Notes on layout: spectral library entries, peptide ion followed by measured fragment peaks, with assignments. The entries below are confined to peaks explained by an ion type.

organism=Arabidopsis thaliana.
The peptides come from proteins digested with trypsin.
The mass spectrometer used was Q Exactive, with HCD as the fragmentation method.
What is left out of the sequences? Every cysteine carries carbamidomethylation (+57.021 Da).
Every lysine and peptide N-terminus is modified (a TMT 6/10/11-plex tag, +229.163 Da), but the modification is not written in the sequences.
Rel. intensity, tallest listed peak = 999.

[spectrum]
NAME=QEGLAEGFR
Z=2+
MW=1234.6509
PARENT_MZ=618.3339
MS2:
    (230.170, 999) [intact tag]
    (175.119, 719) [y1+]
    (379.208, 628) [y3+]
    (728.414, 491) [b5+]
    (749.395, 487) [y7+]
    (657.377, 482) [b4+]
    (857.454, 478) [b6+]
    (914.474, 380) [b7+]
    (878.435, 361) [y8+]
    (358.228, 314) [b1+]
    (120.081, 300) [immonium F]
    (158.092, 239) [y1-NH3+]
    (544.293, 235) [b3+]
    (487.269, 228) [b2+]
    (609.825, 210) [precursor-NH3++]
    (629.381, 170) [a4+]
    (330.232, 159) [a1+]
    (305.158, 137) [y2-NH3+]
    (362.180, 130) [y3-NH3+]
    (609.333, 129) [precursor-H2O++]
    (829.456, 115) [a6+]
    (459.270, 95) [a2+]
    (201.085, 69) [int. AE]
Assignment confidence: almost certain, 99%

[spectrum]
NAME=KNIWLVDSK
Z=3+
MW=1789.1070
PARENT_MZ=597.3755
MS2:
    (500.820, 999) [b4++]
    (677.402, 878) [y4+]
    (407.780, 853) [b3++]
    (463.307, 834) [y2+]
    (557.363, 775) [b5++]
    (578.333, 764) [y3+]
    (790.488, 585) [y5+]
    (230.170, 545) [intact tag]
    (976.565, 457) [y6+]
    (664.412, 429) [b7++]
    (351.239, 391) [b2++]
    (376.276, 320) [y1+]
    (607.397, 250) [b6++ isotope]
    (606.898, 227) [b6++]
    (814.551, 170) [b3+]
    (1000.626, 151) [b4+]
    (591.702, 146) [precursor-NH3+++]
    (701.466, 142) [b2+]
    (159.090, 111) [immonium W]
    (591.370, 107) [precursor-H2O+++]
    (786.559, 94) [a3+]
    (1113.719, 93) [b5+]
    (294.217, 71) [b1++]
    (587.430, 71) [b1+]
    (1203.689, 63) [y8+]
    (707.922, 61) [b8++]
Assignment confidence: almost certain, 99%

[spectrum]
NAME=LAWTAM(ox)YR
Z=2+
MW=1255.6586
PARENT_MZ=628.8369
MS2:
    (596.838, 999) [precursor-CH4SO++]
    (230.170, 164) [intact tag]
    (175.119, 103) [y1+]
    (850.419, 78) [y7-CH4SO+]
    (772.457, 69) [b5+]
    (343.252, 55) [b1+]
    (855.494, 47) [b6-CH4SO+]
    (136.076, 46) [immonium Y]
    (414.291, 46) [b2+]
    (315.258, 44) [a1+]
    (701.415, 44) [b4+]
    (321.155, 37) [y2-NH3+]
    (600.371, 35) [b3+]
    (779.380, 32) [y6-CH4SO+]
    (158.092, 29) [y1-NH3+]
    (914.415, 19) [y7+]
    (572.371, 17) [a3+]
    (338.180, 16) [y2+]
    (919.480, 16) [b6+]
    (683.407, 14) [b4-H2O+]
Assignment confidence: almost certain, 99%